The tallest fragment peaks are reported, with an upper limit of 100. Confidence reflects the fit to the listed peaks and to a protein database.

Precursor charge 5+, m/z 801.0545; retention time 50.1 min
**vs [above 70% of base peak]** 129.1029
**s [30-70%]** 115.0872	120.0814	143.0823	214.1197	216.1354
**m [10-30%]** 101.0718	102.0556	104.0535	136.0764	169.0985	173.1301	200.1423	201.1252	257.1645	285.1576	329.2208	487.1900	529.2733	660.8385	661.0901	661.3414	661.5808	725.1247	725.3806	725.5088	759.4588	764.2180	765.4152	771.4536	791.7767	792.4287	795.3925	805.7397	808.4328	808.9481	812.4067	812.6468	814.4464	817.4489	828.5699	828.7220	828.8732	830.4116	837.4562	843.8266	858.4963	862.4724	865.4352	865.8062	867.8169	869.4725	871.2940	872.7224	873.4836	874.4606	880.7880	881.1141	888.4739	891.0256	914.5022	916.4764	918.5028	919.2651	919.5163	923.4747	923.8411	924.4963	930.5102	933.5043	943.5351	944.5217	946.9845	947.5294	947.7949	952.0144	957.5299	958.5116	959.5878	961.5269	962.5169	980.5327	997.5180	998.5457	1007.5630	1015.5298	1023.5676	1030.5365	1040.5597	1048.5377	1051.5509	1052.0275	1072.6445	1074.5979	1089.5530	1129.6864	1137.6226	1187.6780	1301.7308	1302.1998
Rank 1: SKILITDPLHESAVEILKQAGEVEVATGLTVEELKLK [90%]
Formula: C179H306N44O58
Calculated mass: 4000.2348 Da
Bond coverage: 11 of 36
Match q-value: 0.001
From protein: D-3-phosphoglycerate dehydrogenase (serA, Q6LWW6)
Location: 2-38
Precursor neutral mass: 4000.236 Da
Residues the ladder does not order: S1-K2, L4-D7, P8-E15, I16-K18, A20-E22, V23-E24, V25-T27, G28-L29, T30-V31, E32-K37
Ions assigned:
759.46	y6+
959.59	y8+
1129.69	y10+
943.54	y18++
1007.56	y19++
216.14	b2+
329.22	b3+
771.45	b7+
817.45	b15++
791.78	b22+++
867.82	b24+++
129.10	y1-H2O+
998.55	y19-H2O++
808.43	b15-H2O++
808.95	b15-NH3++
101.07	Imm-Q
102.06	Imm-E

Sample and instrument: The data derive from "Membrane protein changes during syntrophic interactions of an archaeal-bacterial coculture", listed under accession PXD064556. Organisms in this study: Nitratidesulfovibrio vulgaris str. Hildenborough and Methanococcus maripaludis S2. The sample: material: whole cells; medium: CCMA medium, anaerobic, 37 °C; time: stationary phase. The protein sample was treated with trypsin for digestion. MS2 spectra: HCD, acquired on Orbitrap Exploris 480.